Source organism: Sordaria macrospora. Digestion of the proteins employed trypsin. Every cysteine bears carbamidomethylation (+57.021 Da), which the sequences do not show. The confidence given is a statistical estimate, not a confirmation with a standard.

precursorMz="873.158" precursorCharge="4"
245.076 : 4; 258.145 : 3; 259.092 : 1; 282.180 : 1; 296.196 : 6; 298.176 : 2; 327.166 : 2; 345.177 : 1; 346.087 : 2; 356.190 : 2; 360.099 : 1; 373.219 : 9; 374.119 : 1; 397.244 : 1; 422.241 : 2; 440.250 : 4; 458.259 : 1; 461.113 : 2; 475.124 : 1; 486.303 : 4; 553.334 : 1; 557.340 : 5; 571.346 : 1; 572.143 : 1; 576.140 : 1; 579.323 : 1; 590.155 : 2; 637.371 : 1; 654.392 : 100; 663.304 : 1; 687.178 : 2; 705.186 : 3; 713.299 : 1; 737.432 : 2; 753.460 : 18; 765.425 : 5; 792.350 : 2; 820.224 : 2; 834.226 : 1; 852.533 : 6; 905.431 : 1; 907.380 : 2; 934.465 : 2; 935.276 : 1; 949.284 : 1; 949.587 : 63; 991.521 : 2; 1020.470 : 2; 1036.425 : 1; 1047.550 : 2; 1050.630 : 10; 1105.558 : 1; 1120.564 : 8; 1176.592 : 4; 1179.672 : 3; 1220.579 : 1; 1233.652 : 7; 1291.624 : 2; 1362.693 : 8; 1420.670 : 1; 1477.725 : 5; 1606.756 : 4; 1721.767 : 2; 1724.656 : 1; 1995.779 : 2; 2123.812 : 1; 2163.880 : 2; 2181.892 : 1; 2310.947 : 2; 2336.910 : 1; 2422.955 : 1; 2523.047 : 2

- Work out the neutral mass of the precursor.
  Taking the proton mass 1.00728 off the m/z and then multiplying by 4 gives 3488.603 Da.

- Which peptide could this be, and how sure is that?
  SVASLLGHPEELEDEDDDDDEETPVVPALPTR
P(correct): 99%

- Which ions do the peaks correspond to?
  ED internal 245.076
b3 258.145
EE internal 259.092
PAL internal 282.180
PVV internal 296.196
TPV internal 298.176
b4-H2O 327.166
b4 345.177
DDD internal 346.087
y3-NH3 356.190
y3 373.219
EDE internal 374.119
TPVV internal 397.244
b5-H2O 440.250
b5 458.259
DDDD internal 461.113
y4 486.303
b6-H2O 553.334
y5 557.340
b6 571.346
y6-NH3 637.371
y6 654.392
PEELED internal 713.299
a8 737.432
y7 753.460
b8 765.425
y8 852.533
y9 949.587
b10 991.521
y10 1050.630
b11 1120.564
y11 1179.672
b12 1233.652
b13 1362.693
b14 1477.725
b15 1606.756
b20-H2O 2163.880
b20 2181.892
b21 2310.947

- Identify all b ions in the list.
  b3, b4, b5, b6, b8, b10, b11, b12, b13, b14, b15, b20 and b21.

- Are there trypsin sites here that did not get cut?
  No, none.

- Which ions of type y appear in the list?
  y3, y4, y5, y6, y7, y8, y9, y10 and y11.

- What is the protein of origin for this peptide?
  Glc8 protein (SMACR_07952, A0A8S8ZSQ0), residues 275 to 306.